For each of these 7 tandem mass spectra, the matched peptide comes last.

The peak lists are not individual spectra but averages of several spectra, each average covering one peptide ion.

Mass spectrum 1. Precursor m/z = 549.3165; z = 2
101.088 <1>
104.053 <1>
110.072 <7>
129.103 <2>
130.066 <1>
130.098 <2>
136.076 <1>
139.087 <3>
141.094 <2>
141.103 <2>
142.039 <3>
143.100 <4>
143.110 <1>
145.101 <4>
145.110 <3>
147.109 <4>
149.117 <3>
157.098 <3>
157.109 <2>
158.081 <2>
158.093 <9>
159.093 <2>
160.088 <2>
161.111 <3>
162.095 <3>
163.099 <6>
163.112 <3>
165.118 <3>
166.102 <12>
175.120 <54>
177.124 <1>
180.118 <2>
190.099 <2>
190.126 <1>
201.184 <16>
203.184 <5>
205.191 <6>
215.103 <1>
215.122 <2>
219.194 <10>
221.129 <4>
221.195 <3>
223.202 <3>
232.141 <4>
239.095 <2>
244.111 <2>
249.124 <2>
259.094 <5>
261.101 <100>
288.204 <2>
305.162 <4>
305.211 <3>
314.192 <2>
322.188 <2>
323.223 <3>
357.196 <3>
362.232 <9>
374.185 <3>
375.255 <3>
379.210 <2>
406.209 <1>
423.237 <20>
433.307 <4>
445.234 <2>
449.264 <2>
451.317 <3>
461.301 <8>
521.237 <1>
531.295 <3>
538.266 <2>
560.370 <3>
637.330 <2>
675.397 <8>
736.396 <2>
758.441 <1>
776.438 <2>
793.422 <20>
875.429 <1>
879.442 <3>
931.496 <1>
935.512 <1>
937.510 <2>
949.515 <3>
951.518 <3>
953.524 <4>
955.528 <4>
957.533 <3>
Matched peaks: y1 = 175.120, y2 = 322.188, y3 = 423.237, y4 = 538.266, y5 = 637.330, y6 = 736.396, b1 = 362.232, b2 = 461.301, b3 = 560.370, b4 = 675.397, b5 = 776.438, y1-H2O = 157.109, y1-NH3 = 158.093, y2-NH3 = 305.162, y3-NH3 = 406.209, y4-NH3 = 521.237, b5-H2O = 758.441, a2 = 433.307, tag ion = 305.211, y1-NH3 13C = 159.093
Proposed peptides:
1) [iTRAQ8plex]-GVVDTFR (firm)
Theoretical neutral mass: 1096.6184 Da
Intensity explained: 30%
Cleavages seen: 6 of 6

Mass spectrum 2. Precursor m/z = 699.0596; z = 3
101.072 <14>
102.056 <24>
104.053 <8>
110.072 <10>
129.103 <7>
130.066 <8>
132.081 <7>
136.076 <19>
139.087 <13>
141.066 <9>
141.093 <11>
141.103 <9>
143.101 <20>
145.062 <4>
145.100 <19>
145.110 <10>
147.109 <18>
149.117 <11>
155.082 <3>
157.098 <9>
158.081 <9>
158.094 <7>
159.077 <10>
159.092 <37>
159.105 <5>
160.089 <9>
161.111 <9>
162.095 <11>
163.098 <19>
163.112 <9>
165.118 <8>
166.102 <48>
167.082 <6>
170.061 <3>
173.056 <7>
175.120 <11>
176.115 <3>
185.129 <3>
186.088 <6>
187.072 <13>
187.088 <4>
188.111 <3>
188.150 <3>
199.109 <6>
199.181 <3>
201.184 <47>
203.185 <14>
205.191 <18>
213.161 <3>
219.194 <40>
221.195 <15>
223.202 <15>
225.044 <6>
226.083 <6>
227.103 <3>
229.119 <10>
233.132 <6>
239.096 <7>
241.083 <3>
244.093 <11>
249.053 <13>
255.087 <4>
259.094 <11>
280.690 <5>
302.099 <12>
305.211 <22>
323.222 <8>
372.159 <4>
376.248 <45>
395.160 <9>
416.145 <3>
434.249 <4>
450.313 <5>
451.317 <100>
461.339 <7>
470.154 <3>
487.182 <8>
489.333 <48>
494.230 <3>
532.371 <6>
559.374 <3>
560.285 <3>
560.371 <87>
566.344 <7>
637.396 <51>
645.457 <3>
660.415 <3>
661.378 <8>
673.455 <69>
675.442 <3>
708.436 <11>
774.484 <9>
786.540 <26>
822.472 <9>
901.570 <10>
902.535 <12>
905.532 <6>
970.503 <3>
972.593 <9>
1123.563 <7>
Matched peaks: y1 = 451.317, y2 = 637.396, y3 = 708.436, y4 = 822.472, y7 = 1123.563, b1 = 376.248, b2 = 489.333, b3 = 560.371, b4 = 673.455, b5 = 786.540, b6 = 901.570, b7 = 972.593, a2 = 461.339, a3 = 532.371, a4 = 645.457, internal-AN[Deamidated]G = 244.093, internal-N[Deamidated]AN[Deamidated] = 302.099, internal-N[Deamidated]GEN = 416.145, imm E = 102.056, imm W = 159.092, tag ion = 305.211
Proposed peptides:
1) [iTRAQ8plex]-ALALLN[Deamidated]AN[Deamidated]GENAWK[iTRAQ8plex] (firm)
Theoretical neutral mass: 2094.1571 Da
Intensity explained: 44%
Cleavages seen: 11 of 13

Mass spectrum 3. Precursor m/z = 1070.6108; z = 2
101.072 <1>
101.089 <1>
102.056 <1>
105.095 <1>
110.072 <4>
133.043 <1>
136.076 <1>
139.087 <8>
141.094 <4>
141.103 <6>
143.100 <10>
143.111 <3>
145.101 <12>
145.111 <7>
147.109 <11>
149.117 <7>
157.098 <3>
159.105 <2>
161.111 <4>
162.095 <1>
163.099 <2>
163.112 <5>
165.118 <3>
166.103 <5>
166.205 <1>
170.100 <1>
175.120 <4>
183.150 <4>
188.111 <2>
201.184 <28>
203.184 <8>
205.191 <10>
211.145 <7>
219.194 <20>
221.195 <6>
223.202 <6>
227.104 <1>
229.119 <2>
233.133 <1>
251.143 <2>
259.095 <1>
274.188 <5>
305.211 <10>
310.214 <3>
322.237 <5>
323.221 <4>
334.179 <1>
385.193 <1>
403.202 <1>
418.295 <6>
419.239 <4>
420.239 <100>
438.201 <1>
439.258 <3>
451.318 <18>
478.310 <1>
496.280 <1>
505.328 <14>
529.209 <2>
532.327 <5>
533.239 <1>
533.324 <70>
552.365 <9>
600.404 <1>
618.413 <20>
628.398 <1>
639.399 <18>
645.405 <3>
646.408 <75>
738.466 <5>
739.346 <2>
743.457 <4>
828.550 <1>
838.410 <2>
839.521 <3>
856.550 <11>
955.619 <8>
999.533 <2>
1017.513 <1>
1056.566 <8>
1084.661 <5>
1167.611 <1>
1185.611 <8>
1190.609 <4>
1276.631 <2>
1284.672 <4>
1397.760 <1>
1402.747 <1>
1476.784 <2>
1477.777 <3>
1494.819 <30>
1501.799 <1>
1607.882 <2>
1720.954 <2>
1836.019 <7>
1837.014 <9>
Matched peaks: y1 = 451.318, y2 = 552.365, y3 = 639.399, y4 = 738.466, y5 = 839.521, y6 = 999.533, y7 = 1056.566, y8 = 1185.611, y9 = 1284.672, y10 = 1397.760, y11 = 1494.819, y12 = 1607.882, y13 = 1720.954, b1 = 420.239, b2 = 533.324, b3 = 646.408, b4 = 743.457, b5 = 856.550, b6 = 955.619, b7 = 1084.661, b10 = 1402.747, b11 = 1501.799, y8-H2O = 1167.611, y11-H2O = 1476.784, y11-NH3 = 1477.777, b3-H2O = 628.398, a2 = 505.328, a3 = 618.413, a5 = 828.550, internal-LP-CO = 183.150, internal-LP = 211.145, internal-VE = 229.119, internal-PLV = 310.214, internal-PLVE = 439.258, internal-PLVEG = 496.280, imm E = 102.056, imm C(cam) = 133.043, tag ion = 305.211
Proposed peptides:
1) [iTRAQ8plex]-DLLPLVEGC[Carbamidomethyl]TVSTK[iTRAQ8plex] (firm)
Theoretical neutral mass: 2139.2071 Da
Intensity explained: 64%
Cleavages seen: 13 of 13

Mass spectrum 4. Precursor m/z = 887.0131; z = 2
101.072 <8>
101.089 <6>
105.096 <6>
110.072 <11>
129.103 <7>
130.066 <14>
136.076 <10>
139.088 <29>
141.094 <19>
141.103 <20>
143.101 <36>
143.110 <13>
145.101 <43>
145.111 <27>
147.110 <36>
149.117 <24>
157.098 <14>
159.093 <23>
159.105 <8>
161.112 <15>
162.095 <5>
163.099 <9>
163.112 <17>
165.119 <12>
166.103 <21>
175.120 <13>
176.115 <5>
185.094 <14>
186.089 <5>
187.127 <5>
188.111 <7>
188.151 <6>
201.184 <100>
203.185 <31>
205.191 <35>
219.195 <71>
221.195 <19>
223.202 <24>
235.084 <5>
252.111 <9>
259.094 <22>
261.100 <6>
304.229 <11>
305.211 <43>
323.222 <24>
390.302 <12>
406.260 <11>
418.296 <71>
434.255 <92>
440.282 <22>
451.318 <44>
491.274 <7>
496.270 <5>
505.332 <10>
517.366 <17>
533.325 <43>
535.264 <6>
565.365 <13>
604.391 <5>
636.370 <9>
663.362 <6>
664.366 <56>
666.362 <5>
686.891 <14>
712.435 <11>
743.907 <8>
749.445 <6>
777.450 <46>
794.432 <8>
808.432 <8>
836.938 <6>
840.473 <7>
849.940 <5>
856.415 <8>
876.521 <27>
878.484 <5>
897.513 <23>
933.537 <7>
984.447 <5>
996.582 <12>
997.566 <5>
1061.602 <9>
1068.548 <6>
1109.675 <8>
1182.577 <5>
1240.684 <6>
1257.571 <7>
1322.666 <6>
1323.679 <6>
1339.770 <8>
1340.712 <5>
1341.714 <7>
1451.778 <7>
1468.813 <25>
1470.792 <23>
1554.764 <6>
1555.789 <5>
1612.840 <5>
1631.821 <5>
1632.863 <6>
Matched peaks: y1 = 451.318, y2 = 565.365, y3 = 712.435, y4 = 840.473, y5 = 897.513, y6 = 996.582, y7 = 1109.675, y8 = 1240.684, y9 = 1339.770, b1 = 434.255, b2 = 533.325, b3 = 664.366, b4 = 777.450, b5 = 876.521, b6 = 933.537, b7 = 1061.602, a1 = 406.260, a2 = 505.332, a3 = 636.370, a4 = 749.445, prec-NH3^2+ = 878.484, imm Q = 101.072, tag ion = 305.211
Proposed peptides:
1) [iTRAQ8plex]-EVMLVGQFNK[iTRAQ8plex] (firm)
Theoretical neutral mass: 1772.0116 Da
Intensity explained: 30%
Cleavages seen: 9 of 9

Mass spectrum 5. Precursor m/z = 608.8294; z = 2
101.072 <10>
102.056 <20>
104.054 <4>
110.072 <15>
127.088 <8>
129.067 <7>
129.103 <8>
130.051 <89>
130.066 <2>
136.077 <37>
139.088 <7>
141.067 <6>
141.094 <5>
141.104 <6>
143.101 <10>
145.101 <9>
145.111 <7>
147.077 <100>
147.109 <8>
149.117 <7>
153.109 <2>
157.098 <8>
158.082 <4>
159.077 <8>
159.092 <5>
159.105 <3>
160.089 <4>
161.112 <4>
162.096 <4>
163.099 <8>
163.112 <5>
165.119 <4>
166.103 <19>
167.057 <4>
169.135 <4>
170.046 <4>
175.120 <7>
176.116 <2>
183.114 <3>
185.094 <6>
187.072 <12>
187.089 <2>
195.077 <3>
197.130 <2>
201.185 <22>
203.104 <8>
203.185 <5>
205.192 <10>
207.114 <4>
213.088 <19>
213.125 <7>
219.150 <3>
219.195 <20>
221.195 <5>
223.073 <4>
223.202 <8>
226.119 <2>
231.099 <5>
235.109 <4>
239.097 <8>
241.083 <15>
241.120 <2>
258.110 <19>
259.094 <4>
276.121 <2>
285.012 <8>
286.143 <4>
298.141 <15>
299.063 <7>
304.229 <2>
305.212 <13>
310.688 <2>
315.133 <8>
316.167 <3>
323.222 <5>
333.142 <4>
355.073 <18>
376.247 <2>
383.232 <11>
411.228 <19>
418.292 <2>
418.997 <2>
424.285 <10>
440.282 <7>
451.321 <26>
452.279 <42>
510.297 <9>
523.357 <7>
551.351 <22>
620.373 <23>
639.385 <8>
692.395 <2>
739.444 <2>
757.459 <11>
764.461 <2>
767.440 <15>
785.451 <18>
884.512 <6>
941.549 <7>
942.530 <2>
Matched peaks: y1 = 147.077, y2 = 276.121, y3 = 333.142, b1 = 452.279, b2 = 551.351, b4 = 785.451, b5 = 884.512, b6 = 941.549, y1-H2O = 129.067, y1-NH3 = 130.051, y2-H2O = 258.110, y2-NH3 = 259.094, y3-H2O = 315.133, b3-H2O = 620.373, b4-H2O = 767.440, a1 = 424.285, a2 = 523.357, a4 = 757.459, internal-VGE = 286.143, imm Q = 101.072, imm E = 102.056, tag ion = 305.212
Proposed peptides:
1) [iTRAQ8plex]-FVSFVGEQ (firm)
Theoretical neutral mass: 1215.6442 Da
Intensity explained: 44%
Cleavages seen: 6 of 7

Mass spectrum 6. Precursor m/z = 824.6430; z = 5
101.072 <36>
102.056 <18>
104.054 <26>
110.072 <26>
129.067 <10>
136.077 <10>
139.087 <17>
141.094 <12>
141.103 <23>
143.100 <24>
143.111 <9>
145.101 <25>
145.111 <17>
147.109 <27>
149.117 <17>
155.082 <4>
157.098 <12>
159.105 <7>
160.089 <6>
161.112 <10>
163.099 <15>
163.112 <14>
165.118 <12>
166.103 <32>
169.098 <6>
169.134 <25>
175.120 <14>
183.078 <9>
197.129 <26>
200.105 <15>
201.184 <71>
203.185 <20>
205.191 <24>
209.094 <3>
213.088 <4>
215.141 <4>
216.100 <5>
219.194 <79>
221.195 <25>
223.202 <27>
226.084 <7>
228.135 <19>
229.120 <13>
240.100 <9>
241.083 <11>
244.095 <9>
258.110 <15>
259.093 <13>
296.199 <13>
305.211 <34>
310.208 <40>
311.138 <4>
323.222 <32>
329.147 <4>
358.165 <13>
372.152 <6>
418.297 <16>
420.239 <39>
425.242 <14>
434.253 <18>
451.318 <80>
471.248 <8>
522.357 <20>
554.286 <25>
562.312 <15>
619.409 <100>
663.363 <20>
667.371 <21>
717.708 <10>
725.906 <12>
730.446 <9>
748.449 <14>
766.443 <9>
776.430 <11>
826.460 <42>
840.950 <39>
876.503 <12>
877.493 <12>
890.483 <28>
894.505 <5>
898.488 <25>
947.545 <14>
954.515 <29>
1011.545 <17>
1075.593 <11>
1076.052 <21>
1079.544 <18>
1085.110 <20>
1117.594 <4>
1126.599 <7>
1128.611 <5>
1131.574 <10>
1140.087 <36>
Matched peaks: y1 = 451.318, y2 = 522.357, y3 = 619.409, y3^2+ = 310.208, y4 = 748.449, y5 = 876.503, y6 = 947.545, y7 = 1075.593, b1 = 434.253, b2 = 562.312, b3 = 663.363, b7^2+ = 725.906, b8^2+ = 776.430, b9^2+ = 840.950, b10^2+ = 890.483, b11^2+ = 954.515, b12^2+ = 1011.545, b13^2+ = 1076.052, b14^2+ = 1140.087, y4-H2O = 730.446, b14-NH3^2+ = 1131.574, internal-PVV = 296.199, internal-AQE-H2O = 311.138, internal-AQE = 329.147, internal-VEE = 358.165, internal-QNE = 372.152, internal-PVVE = 425.242, internal-VEEI = 471.248, internal-PVVEE = 554.286, internal-PVVEEI = 667.371, imm Q = 101.072, imm E = 102.056, tag ion = 305.211, y5 13C = 877.493
Proposed peptides:
1) [iTRAQ8plex]-EQTPEK[iTRAQ8plex]ETEVQNEQPVVEEIVQAQEPAK[iTRAQ8plex] (firm)
Theoretical neutral mass: 4118.1787 Da
Intensity explained: 42%
Cleavages seen: 18 of 27

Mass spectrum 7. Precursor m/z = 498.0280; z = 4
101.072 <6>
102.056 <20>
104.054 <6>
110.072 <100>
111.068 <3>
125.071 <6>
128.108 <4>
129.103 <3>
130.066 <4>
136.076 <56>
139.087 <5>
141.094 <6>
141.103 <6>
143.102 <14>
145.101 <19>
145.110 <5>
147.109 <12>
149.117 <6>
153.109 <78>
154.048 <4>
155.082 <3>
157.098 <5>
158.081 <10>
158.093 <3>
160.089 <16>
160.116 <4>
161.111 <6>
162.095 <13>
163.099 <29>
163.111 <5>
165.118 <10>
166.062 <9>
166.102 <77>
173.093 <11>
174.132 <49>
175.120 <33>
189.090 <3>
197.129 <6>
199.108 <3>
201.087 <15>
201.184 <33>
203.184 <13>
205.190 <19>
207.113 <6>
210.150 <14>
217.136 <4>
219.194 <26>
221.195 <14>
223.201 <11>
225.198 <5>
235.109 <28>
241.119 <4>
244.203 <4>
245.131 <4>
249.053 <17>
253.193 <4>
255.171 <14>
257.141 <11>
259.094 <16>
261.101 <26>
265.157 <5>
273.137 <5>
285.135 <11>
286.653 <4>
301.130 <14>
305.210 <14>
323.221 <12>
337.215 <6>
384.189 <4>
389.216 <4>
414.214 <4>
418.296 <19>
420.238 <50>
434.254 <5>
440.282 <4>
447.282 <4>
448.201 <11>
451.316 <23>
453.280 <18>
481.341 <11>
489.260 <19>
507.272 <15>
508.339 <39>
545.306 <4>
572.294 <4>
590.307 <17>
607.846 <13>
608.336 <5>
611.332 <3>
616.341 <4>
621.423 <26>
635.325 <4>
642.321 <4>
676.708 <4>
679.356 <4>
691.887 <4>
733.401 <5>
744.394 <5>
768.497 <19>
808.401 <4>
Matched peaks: y1 = 451.316, y2 = 508.339, y3 = 621.423, y4 = 768.497, y5^2+ = 453.280, b1 = 420.238, b2 = 507.272, b4 = 679.356, b5 = 808.401, y10-NH3^2+ = 733.401, b2-H2O = 489.260, b3-H2O = 590.307, internal-LYH = 414.214, internal-YHF = 448.201, imm E = 102.056, imm H = 110.072, imm Y = 136.076, tag ion = 305.210
Proposed peptides:
1) [iTRAQ8plex]-DSTAELYHFIGK[iTRAQ8plex] (firm)
Theoretical neutral mass: 1988.0829 Da
Intensity explained: 32%
Cleavages seen: 9 of 11

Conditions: Species: Escherichia coli. The peptide ions were fragmented by HCD.